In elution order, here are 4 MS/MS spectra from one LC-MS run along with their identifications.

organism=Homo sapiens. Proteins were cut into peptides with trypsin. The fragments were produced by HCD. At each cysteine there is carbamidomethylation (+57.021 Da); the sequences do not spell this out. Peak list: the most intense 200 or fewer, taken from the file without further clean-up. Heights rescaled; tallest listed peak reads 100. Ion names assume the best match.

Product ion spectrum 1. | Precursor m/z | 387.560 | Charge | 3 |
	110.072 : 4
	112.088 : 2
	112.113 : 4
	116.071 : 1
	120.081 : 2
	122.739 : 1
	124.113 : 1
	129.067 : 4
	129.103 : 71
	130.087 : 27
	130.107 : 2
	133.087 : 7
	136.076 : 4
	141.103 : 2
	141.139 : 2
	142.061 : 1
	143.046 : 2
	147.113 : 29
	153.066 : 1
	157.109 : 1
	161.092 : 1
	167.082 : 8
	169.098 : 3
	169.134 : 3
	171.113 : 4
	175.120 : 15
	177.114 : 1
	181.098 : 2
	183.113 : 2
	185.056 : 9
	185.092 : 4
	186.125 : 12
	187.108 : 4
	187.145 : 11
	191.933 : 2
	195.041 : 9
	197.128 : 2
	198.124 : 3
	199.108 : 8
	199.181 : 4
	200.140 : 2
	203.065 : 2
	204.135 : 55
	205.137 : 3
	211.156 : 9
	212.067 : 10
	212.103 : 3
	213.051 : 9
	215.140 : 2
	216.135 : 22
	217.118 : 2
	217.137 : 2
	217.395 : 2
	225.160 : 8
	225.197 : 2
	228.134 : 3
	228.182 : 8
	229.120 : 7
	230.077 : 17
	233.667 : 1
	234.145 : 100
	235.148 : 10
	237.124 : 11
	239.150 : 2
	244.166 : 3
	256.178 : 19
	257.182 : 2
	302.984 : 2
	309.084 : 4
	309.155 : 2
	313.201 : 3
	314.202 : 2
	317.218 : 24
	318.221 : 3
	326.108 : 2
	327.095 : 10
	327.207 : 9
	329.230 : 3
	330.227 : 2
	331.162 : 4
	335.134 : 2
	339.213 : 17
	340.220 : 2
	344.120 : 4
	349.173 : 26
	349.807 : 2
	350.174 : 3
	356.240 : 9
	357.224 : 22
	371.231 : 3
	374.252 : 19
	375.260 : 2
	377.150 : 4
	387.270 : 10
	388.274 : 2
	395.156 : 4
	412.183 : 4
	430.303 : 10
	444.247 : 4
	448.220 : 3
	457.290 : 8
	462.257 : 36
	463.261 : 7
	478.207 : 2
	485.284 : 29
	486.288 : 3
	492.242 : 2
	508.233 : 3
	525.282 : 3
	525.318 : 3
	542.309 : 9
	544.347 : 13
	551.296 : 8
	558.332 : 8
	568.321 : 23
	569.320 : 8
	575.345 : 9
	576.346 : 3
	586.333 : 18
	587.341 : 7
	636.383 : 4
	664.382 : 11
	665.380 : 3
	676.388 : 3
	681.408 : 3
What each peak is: 147.113 is y1+, 234.145 is y2+, 349.173 is y3+, 462.257 is y4+, 575.345 is y5+, 676.388 is y6+, 256.178 is b2+, 357.224 is b3+, 485.284 is b4+, 586.333 is b5+, 129.103 is y1-H2O+, 130.087 is y1-NH3+, 216.135 is y2-H2O+, 217.118 is y2-NH3+, 331.162 is y3-H2O+, 444.247 is y4-H2O+, 239.150 is b2-NH3+, 120.081 is b2-NH3++, 339.213 is b3-H2O+, 568.321 is b5-H2O+, 681.408 is b6-H2O+, 228.182 is a2+, 329.230 is a3+, 457.290 is a4+, 185.056 is int DS-H2O, 187.145 is int TL-CO, 197.128 is int TL-H2O, 203.065 is int DS, 215.140 is int TL, 229.120 is int ID, 112.088 is Imm-R-NH3, 130.107 is y1-H2O+ 13C, 217.137 is y2-H2O+ 13C, 235.148 is y2+ 13C, 257.182 is b2+ 13C, 340.220 is b3-H2O+ 13C, 350.174 is y3+ 13C, 463.261 is y4+ 13C, 486.288 is b4+ 13C, 569.320 is b5-H2O+ 13C, 576.346 is y5+ 13C, 587.341 is b5+ 13C
Top candidate: RVTQTLIDSK
Assignment confidence: 99%
Measured neutral mass: 1159.658 Da

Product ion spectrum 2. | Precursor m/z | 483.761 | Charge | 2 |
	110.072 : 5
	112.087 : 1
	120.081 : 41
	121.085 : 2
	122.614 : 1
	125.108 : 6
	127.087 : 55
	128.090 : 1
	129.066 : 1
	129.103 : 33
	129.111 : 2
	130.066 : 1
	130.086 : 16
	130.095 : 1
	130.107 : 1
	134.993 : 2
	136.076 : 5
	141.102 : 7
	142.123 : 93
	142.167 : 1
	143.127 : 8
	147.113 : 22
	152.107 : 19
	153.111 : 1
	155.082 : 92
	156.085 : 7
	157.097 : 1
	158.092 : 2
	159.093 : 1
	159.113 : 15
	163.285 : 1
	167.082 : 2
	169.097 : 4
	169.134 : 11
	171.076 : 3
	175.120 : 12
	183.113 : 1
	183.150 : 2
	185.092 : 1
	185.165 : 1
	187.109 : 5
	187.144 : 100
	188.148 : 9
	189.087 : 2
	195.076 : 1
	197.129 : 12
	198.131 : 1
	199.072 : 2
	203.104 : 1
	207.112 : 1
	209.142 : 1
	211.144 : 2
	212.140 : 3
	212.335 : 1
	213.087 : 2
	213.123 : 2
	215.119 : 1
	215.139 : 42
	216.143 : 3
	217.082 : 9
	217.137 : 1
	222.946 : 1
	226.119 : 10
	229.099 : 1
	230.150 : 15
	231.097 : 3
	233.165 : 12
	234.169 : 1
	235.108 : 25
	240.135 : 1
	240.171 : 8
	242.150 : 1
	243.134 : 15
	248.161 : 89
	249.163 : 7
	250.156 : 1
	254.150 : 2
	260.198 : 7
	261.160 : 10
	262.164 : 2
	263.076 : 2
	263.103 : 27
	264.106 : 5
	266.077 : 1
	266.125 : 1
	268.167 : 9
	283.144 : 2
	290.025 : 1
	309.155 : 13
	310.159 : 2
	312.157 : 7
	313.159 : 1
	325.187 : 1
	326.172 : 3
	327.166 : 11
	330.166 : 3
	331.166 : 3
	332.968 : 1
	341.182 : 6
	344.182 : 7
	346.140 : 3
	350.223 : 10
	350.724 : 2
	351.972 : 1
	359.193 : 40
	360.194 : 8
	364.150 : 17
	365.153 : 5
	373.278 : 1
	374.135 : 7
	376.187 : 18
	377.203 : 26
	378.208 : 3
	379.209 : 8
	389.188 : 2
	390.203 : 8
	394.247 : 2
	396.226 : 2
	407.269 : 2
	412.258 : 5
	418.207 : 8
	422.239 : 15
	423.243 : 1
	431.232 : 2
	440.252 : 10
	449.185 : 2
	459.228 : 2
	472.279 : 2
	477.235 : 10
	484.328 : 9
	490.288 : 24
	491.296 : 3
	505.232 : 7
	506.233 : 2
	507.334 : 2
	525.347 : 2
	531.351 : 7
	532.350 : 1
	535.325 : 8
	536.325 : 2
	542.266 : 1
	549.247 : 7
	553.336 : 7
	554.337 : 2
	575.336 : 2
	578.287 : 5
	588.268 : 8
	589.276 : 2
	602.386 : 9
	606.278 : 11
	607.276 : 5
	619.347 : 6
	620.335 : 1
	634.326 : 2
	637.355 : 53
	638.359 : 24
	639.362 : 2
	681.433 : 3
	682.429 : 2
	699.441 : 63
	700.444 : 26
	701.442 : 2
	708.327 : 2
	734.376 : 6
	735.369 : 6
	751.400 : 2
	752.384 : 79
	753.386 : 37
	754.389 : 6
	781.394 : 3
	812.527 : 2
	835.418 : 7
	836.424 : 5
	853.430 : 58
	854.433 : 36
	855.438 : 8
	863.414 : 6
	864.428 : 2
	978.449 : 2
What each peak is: 147.113 is y1+, 248.161 is y2+, 377.203 is y3+, 490.288 is y4+, 637.355 is y5+, 752.384 is y6+, 853.430 is y7+, 215.139 is b2+, 330.166 is b3+, 477.235 is b4+, 129.103 is y1-H2O+, 130.086 is y1-NH3+, 230.150 is y2-H2O+, 359.193 is y3-H2O+, 472.279 is y4-H2O+, 619.347 is y5-H2O+, 620.335 is y5-NH3+, 734.376 is y6-H2O+, 835.418 is y7-H2O+, 197.129 is b2-H2O+, 312.157 is b3-H2O+, 459.228 is b4-H2O+, 187.144 is a2+, 189.087 is int TD-CO, 199.072 is int TD-H2O, 203.104 is int Q(deam)T-CO, 213.087 is int Q(deam)T-H2O, 217.082 is int TD, 231.097 is int Q(deam)T, 233.165 is int FL-CO, 235.108 is int DF-CO, 243.134 is int LQ(deam), 261.160 is int FL, 263.103 is int DF, 326.172 is int LQ(deam)T-H2O, 344.182 is int LQ(deam)T, 346.140 is int TDF-H2O, 364.150 is int TDF, 376.187 is int DFL, 390.203 is int FLQ(deam), 505.232 is int DFLQ(deam), 120.081 is Imm-F, 121.085 is Imm-F 13C, 188.148 is a2+ 13C, 198.131 is b2-H2O+ 13C, 216.143 is b2+ 13C, 234.169 is int FL-CO 13C, 249.163 is y2+ 13C, 262.164 is int FL 13C, 264.106 is int DF 13C, 313.159 is b3-H2O+ 13C, 360.194 is y3-H2O+ 13C, 365.153 is int TDF 13C, 378.208 is y3+ 13C, 491.296 is y4+ 13C, 506.233 is int DFLQ(deam) 13C, 638.359 is y5+ 13C, 639.362 is y5+ 13C2, 753.386 is y6+ 13C, 754.389 is y6+ 13C2, 836.424 is y7-H2O+ 13C, 854.433 is y7+ 13C, 855.438 is y7+ 13C2
Top candidate: ITDFLQ(deam)TK
Assignment confidence: 99%
Measured neutral mass: 965.507 Da

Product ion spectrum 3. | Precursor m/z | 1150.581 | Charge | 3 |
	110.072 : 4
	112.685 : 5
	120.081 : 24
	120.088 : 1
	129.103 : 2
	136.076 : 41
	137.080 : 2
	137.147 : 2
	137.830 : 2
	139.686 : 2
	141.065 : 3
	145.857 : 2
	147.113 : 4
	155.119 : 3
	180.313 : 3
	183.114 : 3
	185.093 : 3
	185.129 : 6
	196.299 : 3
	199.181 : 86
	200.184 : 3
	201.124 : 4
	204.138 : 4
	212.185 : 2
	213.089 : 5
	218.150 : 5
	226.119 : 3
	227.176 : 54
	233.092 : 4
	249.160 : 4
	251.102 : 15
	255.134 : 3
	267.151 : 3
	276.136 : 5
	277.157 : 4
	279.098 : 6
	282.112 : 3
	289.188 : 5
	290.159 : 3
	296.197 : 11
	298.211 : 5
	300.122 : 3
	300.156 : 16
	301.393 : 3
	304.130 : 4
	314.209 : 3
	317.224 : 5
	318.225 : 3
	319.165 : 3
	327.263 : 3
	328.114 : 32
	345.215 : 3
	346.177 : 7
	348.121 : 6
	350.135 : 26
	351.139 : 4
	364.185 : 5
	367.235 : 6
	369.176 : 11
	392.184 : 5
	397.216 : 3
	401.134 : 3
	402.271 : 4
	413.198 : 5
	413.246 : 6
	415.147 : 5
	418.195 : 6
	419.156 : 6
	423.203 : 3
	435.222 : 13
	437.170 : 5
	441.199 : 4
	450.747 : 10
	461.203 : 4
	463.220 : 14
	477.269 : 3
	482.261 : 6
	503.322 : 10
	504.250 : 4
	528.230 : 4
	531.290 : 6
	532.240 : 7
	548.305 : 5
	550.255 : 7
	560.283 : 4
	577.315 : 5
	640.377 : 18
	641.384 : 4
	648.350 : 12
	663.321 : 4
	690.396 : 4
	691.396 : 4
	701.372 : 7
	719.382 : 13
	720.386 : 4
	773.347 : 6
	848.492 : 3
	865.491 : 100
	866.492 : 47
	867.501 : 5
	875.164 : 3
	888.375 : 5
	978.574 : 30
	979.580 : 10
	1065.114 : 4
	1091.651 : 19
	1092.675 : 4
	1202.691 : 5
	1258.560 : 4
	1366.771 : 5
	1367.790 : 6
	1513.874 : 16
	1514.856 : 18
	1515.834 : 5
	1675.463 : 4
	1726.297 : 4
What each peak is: 147.113 is y1+, 218.150 is y2+, 289.188 is y3+, 402.271 is y4+, 503.322 is y5+, 640.377 is y6+, 865.491 is y8+, 978.574 is y9+, 1091.651 is y10+, 1366.771 is y12+, 1513.874 is y13+, 227.176 is b2+, 298.211 is b3+, 413.246 is b4+, 129.103 is y1-H2O+, 201.124 is y2-NH3+, 1202.691 is y11-NH3+, 199.181 is a2+, 185.093 is int SP, 185.129 is int IA, 213.089 is int PD, 226.119 is int PQ, 233.092 is int YS-H2O, 251.102 is int YS, 276.136 is int FQ, 279.098 is int DY, 300.122 is int SPD, 300.156 is int IAD, 328.114 is int PDD, 350.135 is int ADY, 415.147 is int SPDD, 423.203 is int FFQ, 437.170 is int ADYS, 441.199 is int PDDI, 463.220 is int IADY, 577.315 is int PQHTL, 648.350 is int PQHTLA, 110.072 is Imm-H, 120.081 is Imm-F, 136.076 is Imm-Y, 137.080 is Imm-Y 13C, 200.184 is a2+ 13C, 351.139 is int ADY 13C, 641.384 is y6+ 13C, 866.492 is y8+ 13C, 867.501 is y8+ 13C2, 979.580 is y9+ 13C
Top candidate: LIADYSPDDIFNADETGVFFQLLPQHTLAAK
Assignment confidence: 90%
Measured neutral mass: 3448.721 Da

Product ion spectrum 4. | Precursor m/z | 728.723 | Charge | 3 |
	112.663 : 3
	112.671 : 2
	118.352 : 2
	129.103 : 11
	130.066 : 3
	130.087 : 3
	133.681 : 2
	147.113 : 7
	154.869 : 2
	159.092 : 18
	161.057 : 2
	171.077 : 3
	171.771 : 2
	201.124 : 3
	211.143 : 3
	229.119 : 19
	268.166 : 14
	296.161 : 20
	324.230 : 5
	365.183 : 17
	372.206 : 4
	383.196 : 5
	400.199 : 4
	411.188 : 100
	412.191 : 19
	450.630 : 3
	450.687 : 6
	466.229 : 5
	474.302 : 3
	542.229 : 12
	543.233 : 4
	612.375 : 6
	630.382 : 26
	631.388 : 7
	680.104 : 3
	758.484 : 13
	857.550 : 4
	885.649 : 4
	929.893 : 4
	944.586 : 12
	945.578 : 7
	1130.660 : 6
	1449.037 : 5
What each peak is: 147.113 is y1+, 630.382 is y6+, 758.484 is y7+, 857.550 is y8+, 944.586 is y9+, 1130.660 is y10+, 296.161 is b3+, 411.188 is b4+, 542.229 is b5+, 129.103 is y1-H2O+, 130.087 is y1-NH3+, 612.375 is y6-H2O+, 268.166 is a3+, 383.196 is a4+, 201.124 is int TV, 229.119 is int ID, 400.199 is int AAAW, 159.092 is Imm-W, 412.191 is b4+ 13C, 543.233 is b5+ 13C, 631.388 is y6+ 13C
Top candidate: (pyro)-QAIDMIAAAWWSVKPSTVVK
Assignment confidence: 90%
Measured neutral mass: 2183.147 Da